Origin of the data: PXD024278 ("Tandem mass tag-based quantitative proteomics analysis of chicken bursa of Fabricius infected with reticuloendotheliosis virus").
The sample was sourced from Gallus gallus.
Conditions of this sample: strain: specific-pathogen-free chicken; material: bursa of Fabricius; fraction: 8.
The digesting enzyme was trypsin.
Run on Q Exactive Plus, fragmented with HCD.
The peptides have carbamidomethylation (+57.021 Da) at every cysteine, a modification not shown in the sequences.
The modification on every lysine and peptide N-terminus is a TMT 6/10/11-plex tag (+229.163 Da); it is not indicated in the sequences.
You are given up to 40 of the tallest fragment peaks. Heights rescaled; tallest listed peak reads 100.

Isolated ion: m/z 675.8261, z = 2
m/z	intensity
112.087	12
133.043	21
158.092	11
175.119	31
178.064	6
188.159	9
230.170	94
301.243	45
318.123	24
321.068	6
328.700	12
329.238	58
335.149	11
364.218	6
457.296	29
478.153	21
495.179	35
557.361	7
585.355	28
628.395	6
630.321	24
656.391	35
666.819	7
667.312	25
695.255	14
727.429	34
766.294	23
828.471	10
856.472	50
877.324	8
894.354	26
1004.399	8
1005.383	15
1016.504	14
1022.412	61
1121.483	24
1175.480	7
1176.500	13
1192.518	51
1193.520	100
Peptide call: VQQAAECCR (0.99)
Modified residues: only the fixed ones | Elemental formula: C50[13C]4H92N17[15N]O18S2 | Theoretical neutral mass: 1349.6383 Da | Explained intensity: 75% | Bonds covered: 8 of 8 | Order not shown by the fragments: none
Fragment matches: immonium R-NH3 at 112.087, immonium C(cam) at 133.043, y1-NH3 at 158.092, y1 at 175.119, whole tag at 230.170, a1 at 301.243, y2-NH3 at 318.123, int. CC at 321.068, b1 at 329.238, y2 at 335.149, b2 at 457.296, y3-NH3 at 478.153, y3 at 495.179, a3 at 557.361, b3 at 585.355, a4 at 628.395, b4 at 656.391, precursor-H2O(2+) at 666.819, precursor-NH3(2+) at 667.312, y5 at 695.255, b5 at 727.429, y6 at 766.294, a6 at 828.471, b6 at 856.472, y7-NH3 at 877.324, y7 at 894.354, y8-H2O at 1004.399, y8-NH3 at 1005.383, b7 at 1016.504, y8 at 1022.412